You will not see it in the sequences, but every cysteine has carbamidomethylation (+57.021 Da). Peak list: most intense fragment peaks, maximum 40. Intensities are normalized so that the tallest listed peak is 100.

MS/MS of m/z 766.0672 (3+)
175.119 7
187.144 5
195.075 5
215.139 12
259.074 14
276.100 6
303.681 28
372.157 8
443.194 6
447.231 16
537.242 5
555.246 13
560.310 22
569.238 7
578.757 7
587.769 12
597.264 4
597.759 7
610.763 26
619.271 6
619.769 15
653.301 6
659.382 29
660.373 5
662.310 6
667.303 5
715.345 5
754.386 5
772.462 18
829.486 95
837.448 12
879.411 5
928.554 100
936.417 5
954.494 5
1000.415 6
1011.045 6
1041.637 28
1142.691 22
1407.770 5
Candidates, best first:
* QM(ox)IAYHEAGHTIVGLVLSNAR: 0.99
PTMs: oxidation on M2
Chemical formula: C100H162N30O30S
Calculated mass: 2295.1794 Da
Precursor mass error: +0.2 ppm
Share of listed intensity explained: 75%
Cleavages seen: 12 of 20
Species: Streptococcus mutans
Observed mass: 2295.180 Da
Residues whose order the peaks leave open: Q1-M2, A4-Y5, H6-H10, S18-A20
Fragment matches: 928.554 = y9, 829.486 = y8, 659.382 = y6, 1041.637 = y10, 1142.691 = y11, 560.310 = y5, 772.462 = y7, 447.231 = y4, 619.769 = b11-NH3++, 259.074 = b2-NH3, 837.448 = y16++, 215.139 = internal-TI, 372.157 = b3-NH3, 569.238 = b10-NH3++, 175.119 = y1, 276.100 = b2, 443.194 = b4-NH3, 619.271 = b11-H2O++, 1011.045 = y19++, 1000.415 = b9-NH3, 660.373 = y13-NH3++, 954.494 = y18++, 187.144 = internal-TI-CO

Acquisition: Derived from Streptococcus mutans serotype C. Sample details: material: cytoplasmic membrane; medium: Terleckyj defined medium; genotype: wild type. Digestion enzyme: trypsin. Measured on Q Exactive HF.